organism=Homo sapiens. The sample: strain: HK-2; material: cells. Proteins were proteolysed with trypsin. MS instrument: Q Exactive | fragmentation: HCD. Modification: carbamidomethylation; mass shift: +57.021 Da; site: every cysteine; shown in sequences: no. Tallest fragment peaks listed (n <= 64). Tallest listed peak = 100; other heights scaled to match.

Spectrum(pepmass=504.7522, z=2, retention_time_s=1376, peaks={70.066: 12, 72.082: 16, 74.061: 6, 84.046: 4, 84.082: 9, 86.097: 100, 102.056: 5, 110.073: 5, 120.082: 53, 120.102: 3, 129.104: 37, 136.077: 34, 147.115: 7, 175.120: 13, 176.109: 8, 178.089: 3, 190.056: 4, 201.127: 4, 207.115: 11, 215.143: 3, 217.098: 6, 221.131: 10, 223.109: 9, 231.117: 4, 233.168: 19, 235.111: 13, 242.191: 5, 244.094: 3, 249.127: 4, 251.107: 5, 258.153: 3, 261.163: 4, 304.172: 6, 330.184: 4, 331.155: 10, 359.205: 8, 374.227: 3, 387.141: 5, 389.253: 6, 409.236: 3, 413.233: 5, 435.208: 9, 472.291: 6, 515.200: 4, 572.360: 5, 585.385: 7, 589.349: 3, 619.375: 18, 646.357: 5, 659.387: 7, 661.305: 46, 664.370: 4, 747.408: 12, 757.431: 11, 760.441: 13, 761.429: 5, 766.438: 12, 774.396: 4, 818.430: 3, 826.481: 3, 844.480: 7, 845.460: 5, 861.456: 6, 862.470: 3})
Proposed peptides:
1. FSIPECQK 90%
Elemental formula: C44H69N11O14S; Mass error: +15.1 ppm; Intensity explained: 52%; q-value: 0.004; From protein: Citrate synthase, mitochondrial (CS, O75390); Location: 96-103; Taxon: Homo sapiens; Precursor neutral mass: 1007.490 Da; Termini: one end was not made by the enzyme; Order not shown by the fragments: F1-S2, P4-E5, C6-Q7
Ions assigned: 70.066 (immonium P), 84.046 (immonium E-H2O), 84.082 (immonium K-NH3), 86.097 (immonium L/I), 102.056 (immonium E), 120.082 (immonium F), 129.104 (y1-H2O), 147.115 (y1), 201.127 (internal SI), 207.115 (a2), 217.098 (b2-H2O), 235.111 (b2), 330.184 (b3-H2O), 331.155 (y5(2+)), 387.141 (internal PEC), 435.208 (y3), 515.200 (internal PECQ), 661.305 (y5), 774.396 (y6)